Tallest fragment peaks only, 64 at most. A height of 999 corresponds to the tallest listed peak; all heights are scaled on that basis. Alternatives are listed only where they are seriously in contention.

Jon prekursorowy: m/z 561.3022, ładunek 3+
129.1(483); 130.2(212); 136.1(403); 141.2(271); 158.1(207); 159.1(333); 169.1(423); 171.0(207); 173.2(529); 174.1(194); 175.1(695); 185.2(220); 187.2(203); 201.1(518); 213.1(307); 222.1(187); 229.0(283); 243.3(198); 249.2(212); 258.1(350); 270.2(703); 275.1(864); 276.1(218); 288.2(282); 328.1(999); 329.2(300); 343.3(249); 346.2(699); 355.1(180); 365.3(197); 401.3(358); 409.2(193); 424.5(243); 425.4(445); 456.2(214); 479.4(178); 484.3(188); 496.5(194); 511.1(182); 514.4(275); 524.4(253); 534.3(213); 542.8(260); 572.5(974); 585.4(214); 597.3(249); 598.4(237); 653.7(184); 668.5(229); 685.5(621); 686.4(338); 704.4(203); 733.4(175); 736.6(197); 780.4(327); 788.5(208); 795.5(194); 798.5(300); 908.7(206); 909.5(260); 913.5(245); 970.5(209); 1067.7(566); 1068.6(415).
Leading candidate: HHAPATPGDLLFHLR
Confidence in the match: 0.99
Theoretical neutral mass: 1680.8849 Da
Explained intensity: 43%
Bond coverage: 13 of 14
Protein: Dyp-type peroxidase (MSMEI_5671, I7GEX3)
Residues: 89-103
Protein's organism: Mycolicibacterium smegmatis
Observed mass: 1680.885 Da
Peak assignments: 175.1 = y1 | 222.1 = b4++ | 270.2 = y2-H2O | 275.1 = b2 | 288.2 = y2 | 343.3 = y5++ | 346.2 = b3 | 425.4 = y3 | 514.4 = b5 | 534.3 = y9++ | 572.5 = y4 | 597.3 = b6-H2O | 668.5 = y5-NH3 | 685.5 = y5 | 686.4 = y5 13C | 704.4 = y13++ | 798.5 = y6 | 913.5 = y7 | 970.5 = y8 | 1067.7 = y9 | 1068.6 = y9 13C

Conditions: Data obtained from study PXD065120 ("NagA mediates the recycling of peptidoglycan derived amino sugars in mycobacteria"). The sample was obtained from Mycolicibacterium smegmatis. Conditions of this sample: material: whole cells; medium: Middlebrook 7H9; time: mid-exponential phase (OD600 0.8); genotype: wild type. Protein cleavage by trypsin. Measurements were performed with Orbitrap Fusion as the instrument. Fragment m/z values are accurate only to about 0.5.